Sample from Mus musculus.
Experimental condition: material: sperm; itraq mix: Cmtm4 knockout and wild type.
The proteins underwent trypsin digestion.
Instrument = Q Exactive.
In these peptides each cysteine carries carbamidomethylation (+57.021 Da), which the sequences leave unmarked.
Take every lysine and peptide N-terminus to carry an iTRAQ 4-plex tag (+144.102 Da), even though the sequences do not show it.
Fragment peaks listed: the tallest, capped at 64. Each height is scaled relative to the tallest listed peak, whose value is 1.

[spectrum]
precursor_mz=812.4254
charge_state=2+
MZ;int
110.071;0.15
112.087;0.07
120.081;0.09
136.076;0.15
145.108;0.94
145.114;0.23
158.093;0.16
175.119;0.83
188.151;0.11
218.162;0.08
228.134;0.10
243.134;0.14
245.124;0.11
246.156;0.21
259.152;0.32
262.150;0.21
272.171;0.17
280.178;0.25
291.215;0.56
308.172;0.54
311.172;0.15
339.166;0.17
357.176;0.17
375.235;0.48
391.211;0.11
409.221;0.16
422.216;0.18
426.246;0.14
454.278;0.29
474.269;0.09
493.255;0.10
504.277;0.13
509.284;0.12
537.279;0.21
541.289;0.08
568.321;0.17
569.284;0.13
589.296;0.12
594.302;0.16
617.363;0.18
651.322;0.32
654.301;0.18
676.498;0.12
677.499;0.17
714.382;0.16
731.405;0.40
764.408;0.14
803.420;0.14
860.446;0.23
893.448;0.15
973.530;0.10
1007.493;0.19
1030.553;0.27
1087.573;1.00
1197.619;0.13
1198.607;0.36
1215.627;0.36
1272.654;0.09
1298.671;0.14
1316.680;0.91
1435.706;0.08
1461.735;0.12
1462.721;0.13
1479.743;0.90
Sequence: YTQGGLENLELSR
Reliability: near certain, 99%
Modified residues: only the fixed ones
Matched intensity: 68%
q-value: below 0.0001
Source protein: ER membrane protein complex subunit 2 (Emc2, Q9CRD2)
Species: Mus musculus
Order taken from the database: none
Ions assigned: 112.087 is Imm-R-NH3, 136.076 is Imm-Y, 145.108 is cleaved tag, 158.093 is y1-NH3, 175.119 is y1, 228.134 is NL internal, 243.134 is LE internal, 245.124 is y2-NH3, 262.150 is y2, 280.178 is a1, 308.172 is b1, 339.166 is LEN-H2O internal, 357.176 is LEN internal, 375.235 is y3, 391.211 is b2-H2O, 409.221 is b2, 422.216 is y7-NH3++, 504.277 is y4, 509.284 is a3, 537.279 is b3, 594.302 is b4, 617.363 is y5, 651.322 is b5, 714.382 is y6-NH3, 731.405 is y6, 764.408 is b6, 803.420 is precursor-H2O++, 860.446 is y7, 893.448 is b7, 973.530 is y8, 1007.493 is b8, 1030.553 is y9, 1087.573 is y10, 1197.619 is y11-H2O, 1198.607 is y11-NH3, 1215.627 is y11, 1298.671 is y12-H2O, 1316.680 is y12